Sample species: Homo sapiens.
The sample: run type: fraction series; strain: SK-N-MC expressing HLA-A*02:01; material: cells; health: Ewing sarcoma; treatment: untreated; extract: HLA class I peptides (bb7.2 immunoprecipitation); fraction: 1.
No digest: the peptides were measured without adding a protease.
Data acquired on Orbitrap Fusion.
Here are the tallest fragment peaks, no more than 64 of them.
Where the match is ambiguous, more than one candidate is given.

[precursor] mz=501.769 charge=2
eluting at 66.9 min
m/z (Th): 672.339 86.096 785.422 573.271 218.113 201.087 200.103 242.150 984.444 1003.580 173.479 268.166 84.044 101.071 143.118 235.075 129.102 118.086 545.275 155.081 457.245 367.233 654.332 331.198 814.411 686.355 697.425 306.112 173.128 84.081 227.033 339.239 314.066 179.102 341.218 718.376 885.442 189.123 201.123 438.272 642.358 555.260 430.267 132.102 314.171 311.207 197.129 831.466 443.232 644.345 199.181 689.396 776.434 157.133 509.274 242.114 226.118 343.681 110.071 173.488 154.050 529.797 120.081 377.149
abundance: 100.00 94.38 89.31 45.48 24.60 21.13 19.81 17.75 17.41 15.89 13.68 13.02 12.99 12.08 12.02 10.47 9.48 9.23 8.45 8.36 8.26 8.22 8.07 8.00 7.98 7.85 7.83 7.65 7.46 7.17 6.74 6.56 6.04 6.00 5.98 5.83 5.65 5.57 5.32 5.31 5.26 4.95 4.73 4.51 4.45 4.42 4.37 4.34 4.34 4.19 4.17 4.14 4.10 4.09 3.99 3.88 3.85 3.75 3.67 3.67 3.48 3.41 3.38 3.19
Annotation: 218.113 is y(2), 331.198 is y(3), 430.267 is y(4), 697.425 is y(7), 235.075 is b(2), 306.112 is b(3), 573.271 is b(6), 672.339 is b(7), 785.422 is b(8), 200.103 is y(2)-18, 201.087 is y(2)-17, 314.171 is y(3)-17, 242.114 is b(3)-64, 509.274 is b(6)-64, 555.260 is b(6)-18, 654.332 is b(7)-18, 545.275 is a(6), 644.345 is a(7), 155.081 is int. PG, 226.118 is int. APG, 242.150 is int. IQ, 268.166 is int. PGL, 341.218 is int. VIQ, 367.233 is int. PGLV, 84.044 is imm(Q-17), 86.096 is imm(L/I), 101.071 is imm(Q)
Possible sequences: {"SM(+15.99)APGLVIQA": "99%"}
Share of listed intensity explained: 70%; Backbone bonds with an ion: 5 of 9; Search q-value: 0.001; Protein's organism: Homo sapiens; Measured neutral mass: 1001.523 Da